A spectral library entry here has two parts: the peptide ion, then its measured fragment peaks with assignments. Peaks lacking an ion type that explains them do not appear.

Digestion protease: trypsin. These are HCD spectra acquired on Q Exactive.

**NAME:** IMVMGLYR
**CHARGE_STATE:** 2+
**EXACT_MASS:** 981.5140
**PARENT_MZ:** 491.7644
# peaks
1) 72.081 / 25 imm(V)
2) 86.097 / 100 imm(L/I)
3) 104.053 / 10 imm(M)
4) 112.087 / 2 imm(R-NH3)
5) 136.075 / 12 imm(Y)
6) 143.118 / 8 int. GL-CO
7) 158.092 / 3 y1-NH3
8) 171.112 / 5 int. GL
9) 175.119 / 16 y1
10) 203.121 / 14 int. MV-CO
11) 217.136 / 70 a2
12) 231.116 / 5 int. MV
13) 245.131 / 38 b2
14) 288.137 / 4 int. VMG
15) 302.152 / 3 int. MGL
16) 321.155 / 8 y2-NH3
17) 338.181 / 2 y2
18) 344.200 / 4 b3
19) 451.264 / 2 y3
20) 508.287 / 21 y4
21) 622.301 / 2 y5-NH3
22) 639.327 / 31 y5
23) 738.395 / 47 y6
24) 869.435 / 14 y7
Probability: 99%

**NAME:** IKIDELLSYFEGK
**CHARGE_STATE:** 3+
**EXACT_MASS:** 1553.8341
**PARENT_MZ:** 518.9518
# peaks
1) 120.081 / 48 imm(F)
2) 129.102 / 70 y1-H2O
3) 130.086 / 15 y1-NH3
4) 136.076 / 81 imm(Y)
5) 147.113 / 20 y1
6) 173.128 / 38 int. LS-CO
7) 186.123 / 13 y2-H2O
8) 201.123 / 20 int. LS
9) 204.134 / 67 y2
10) 223.107 / 48 int. SY-CO
11) 229.118 / 13 int. ID
12) 242.186 / 13 b2
13) 245.076 / 11 int. DE
14) 249.123 / 9 int. FE-CO
15) 251.102 / 25 int. SY
16) 277.118 / 16 int. FE
17) 283.143 / 13 int. YF-CO
18) 311.138 / 7 int. YF
19) 315.166 / 49 y3-H2O
20) 333.176 / 36 y3
21) 334.139 / 8 int. FEG
22) 355.269 / 10 b3
23) 357.213 / 9 int. KID
24) 358.160 / 39 int. IDE
25) 398.171 / 10 int. SYF
26) 470.297 / 8 b4
27) 471.245 / 20 int. IDEL
28) 480.245 / 70 y4
29) 486.255 / 12 int. KIDE
30) 581.328 / 8 b5-H2O
31) 599.339 / 41 b5
32) 643.307 / 39 y5
33) 684.430 / 10 a6
34) 712.423 / 54 b6
35) 730.339 / 100 y6
36) 843.423 / 17 y7
Probability: 99%

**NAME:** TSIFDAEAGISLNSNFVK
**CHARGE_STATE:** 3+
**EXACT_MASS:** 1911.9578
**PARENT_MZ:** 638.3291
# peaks
1) 143.118 / 16 int. GI-CO
2) 147.113 / 20 y1
3) 161.092 / 17 a2
4) 171.076 / 7 b2-H2O
5) 171.113 / 7 int. GI
6) 173.092 / 6 int. AE-CO
7) 173.128 / 57 int. SI-CO
8) 183.113 / 8 int. SI-H2O
9) 187.071 / 8 int. DA
10) 189.087 / 21 b2
11) 197.128 / 6 y3^2
12) 201.087 / 13 int. AE
13) 201.123 / 26 int. SI
14) 202.082 / 19 int. NS
15) 228.134 / 10 int. LN
16) 235.108 / 6 int. FD-CO
17) 240.134 / 9 int. GIS-H2O
18) 246.181 / 12 y2
19) 258.144 / 6 int. GIS
20) 262.118 / 5 int. NF
21) 263.103 / 15 int. FD
22) 272.124 / 6 int. AEA
23) 284.160 / 23 b3-H2O
24) 302.171 / 10 b3
25) 315.166 / 6 int. SLN
26) 334.140 / 13 int. FDA
27) 349.151 / 10 int. SNF
28) 376.187 / 8 int. IFD
29) 387.150 / 6 int. DAEA
30) 393.250 / 12 y3
31) 463.192 / 16 int. NSNF
32) 507.293 / 10 y4
33) 546.258 / 5 b5-H2O
34) 564.268 / 8 b5
35) 594.325 / 28 y5
36) 617.295 / 9 b6-H2O
37) 635.305 / 7 b6
38) 691.341 / 15 y6-NH3
39) 708.367 / 73 y6
40) 746.335 / 11 b7-H2O
41) 764.345 / 13 b7
42) 821.451 / 31 y7
43) 874.392 / 15 b9-H2O
44) 890.473 / 6 y8-H2O
45) 891.458 / 12 y8-NH3
46) 908.483 / 100 y8
47) 1021.569 / 6 y9
48) 1078.590 / 16 y10
49) 1149.627 / 8 y11
Probability: 99%

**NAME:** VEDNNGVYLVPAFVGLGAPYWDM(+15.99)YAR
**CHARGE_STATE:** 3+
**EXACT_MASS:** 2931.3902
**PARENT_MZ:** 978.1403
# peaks
1) 219.149 / 8 int. FV-CO
2) 228.134 / 22 int. GLG
3) 233.128 / 21 int. PY-CO
4) 246.156 / 6 y2
5) 247.144 / 6 int. FV
6) 261.123 / 13 int. PY
7) 277.154 / 7 int. YL
8) 299.171 / 7 int. GLGA
9) 304.165 / 9 int. FVG
10) 316.165 / 62 int. PAF
11) 376.223 / 6 int. VYL
12) 409.219 / 7 y3
13) 415.233 / 22 int. VPAF
14) 472.255 / 31 int. PAFVG
15) 492.256 / 24 y4-CH4SO
16) 556.254 / 14 y4
17) 559.242 / 33 y8^2
18) 562.229 / 7 int. PYWD
19) 585.339 / 10 int. PAFVGL
20) 607.283 / 8 y5-CH4SO
21) 612.225 / 11 b6-NH3
22) 629.254 / 6 b6
23) 671.281 / 13 y5
24) 711.295 / 8 b7-NH3
25) 728.320 / 9 b7
26) 793.363 / 14 y6-CH4SO
27) 857.360 / 21 y6
28) 891.381 / 11 b8
29) 956.423 / 7 y7-CH4SO
30) 986.457 / 7 b9-H2O
31) 987.447 / 12 b9-NH3
32) 1004.468 / 20 b9
33) 1020.423 / 11 y7
34) 1053.478 / 97 y8-CH4SO
35) 1085.525 / 11 b10-H2O
36) 1086.517 / 16 b10-NH3
37) 1103.539 / 43 b10
38) 1117.476 / 100 y8
39) 1124.515 / 14 y9-CH4SO
40) 1181.536 / 45 y10-CH4SO
41) 1188.512 / 14 y9
42) 1245.535 / 45 y10
43) 1271.627 / 11 b12
44) 1351.642 / 27 y12-CH4SO
45) 1358.619 / 7 y11
46) 1415.639 / 24 y12
47) 1450.705 / 6 y13-CH4SO
48) 1514.706 / 6 y13
49) 1765.872 / 6 y16-CH4SO
Probability: 99%